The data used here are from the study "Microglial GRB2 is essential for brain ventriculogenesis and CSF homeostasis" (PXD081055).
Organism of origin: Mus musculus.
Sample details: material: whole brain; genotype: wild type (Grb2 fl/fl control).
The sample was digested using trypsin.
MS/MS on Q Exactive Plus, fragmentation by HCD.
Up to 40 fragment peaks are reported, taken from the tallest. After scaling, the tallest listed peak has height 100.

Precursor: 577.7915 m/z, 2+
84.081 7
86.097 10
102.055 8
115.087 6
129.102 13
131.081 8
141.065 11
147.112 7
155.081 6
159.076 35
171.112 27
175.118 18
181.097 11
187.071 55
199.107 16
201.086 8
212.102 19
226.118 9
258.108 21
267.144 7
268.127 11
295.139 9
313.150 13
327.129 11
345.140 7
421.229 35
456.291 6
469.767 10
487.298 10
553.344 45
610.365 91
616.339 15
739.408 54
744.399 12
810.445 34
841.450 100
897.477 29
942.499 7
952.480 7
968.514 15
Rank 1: GEASAEGPPLAR
Assignment confidence: 0.99
Alternative assignments: -
Mods: none | Monoisotopic mass: 1153.5728 Da | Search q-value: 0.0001 | Species: Mus musculus | Order taken from the database: G1-E2, P9-A11
Annotated peaks: 86.097 (L/I immonium), 102.055 (E immonium), 155.081 (int GP), 159.076 (a2), 175.118 (y1), 187.071 (b2), 201.086 (int EA), 258.108 (b3), 327.129 (b4-H2O), 345.140 (b4), 456.291 (y4), 553.344 (y5), 610.365 (y6), 739.408 (y7), 810.445 (y8), 897.477 (y9), 968.514 (y10)
Likely also present: GGPTPQEAIQR [z=2] - 212.102 (b3), 313.150 (b4), 487.298 (y4), 616.339 (y5), 744.399 (y6), 841.450 (y7), 942.499 (y8)